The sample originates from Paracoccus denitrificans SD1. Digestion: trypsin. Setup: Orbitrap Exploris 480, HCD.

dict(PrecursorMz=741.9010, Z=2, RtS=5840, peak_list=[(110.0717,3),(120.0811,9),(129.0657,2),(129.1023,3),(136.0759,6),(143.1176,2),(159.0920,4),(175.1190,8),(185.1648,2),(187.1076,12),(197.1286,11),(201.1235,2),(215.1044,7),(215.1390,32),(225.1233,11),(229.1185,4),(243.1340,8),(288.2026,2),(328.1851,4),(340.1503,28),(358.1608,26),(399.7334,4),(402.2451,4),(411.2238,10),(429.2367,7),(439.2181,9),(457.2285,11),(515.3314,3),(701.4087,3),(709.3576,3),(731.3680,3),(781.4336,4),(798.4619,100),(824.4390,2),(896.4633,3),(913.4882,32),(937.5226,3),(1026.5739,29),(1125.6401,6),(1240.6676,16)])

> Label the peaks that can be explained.
| m/z | ion |
|---|---|
| 175.1190 | y1+ |
| 288.2026 | y2+ |
| 402.2451 | y3+ |
| 515.3314 | y4+ |
| 701.4087 | y5+ |
| 798.4619 | y6+ |
| 399.7334 | y6++ |
| 913.4882 | y7+ |
| 1026.5739 | y8+ |
| 1125.6401 | y9+ |
| 1240.6676 | y10+ |
| 243.1340 | b2+ |
| 358.1608 | b3+ |
| 457.2285 | b4+ |
| 781.4336 | y6-NH3+ |
| 896.4633 | y7-NH3+ |
| 225.1233 | b2-H2O+ |
| 340.1503 | b3-H2O+ |
| 439.2181 | b4-H2O+ |
| 215.1390 | a2+ |
| 429.2367 | a4+ |
| 187.1076 | int. DV-CO |
| 201.1235 | int. ID-CO |
| 215.1044 | int. DV |
| 229.1185 | int. ID |
| 328.1851 | int. IDV |
| 159.0920 | imm W |

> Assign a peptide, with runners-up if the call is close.
EIDVIDPWLNLR
How sure: almost certain, 99%

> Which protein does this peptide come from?
Lipoprotein signal peptidase (lspA, A1B5K7), residues 60 to 71.

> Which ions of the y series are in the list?
y1, y2, y3, y4, y5, y6, y7, y8, y9 and y10.

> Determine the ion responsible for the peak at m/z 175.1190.
The annotation at m/z 175.1190 is y1+, which stands for the last residue (R), charge 1+.

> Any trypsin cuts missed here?
It has none.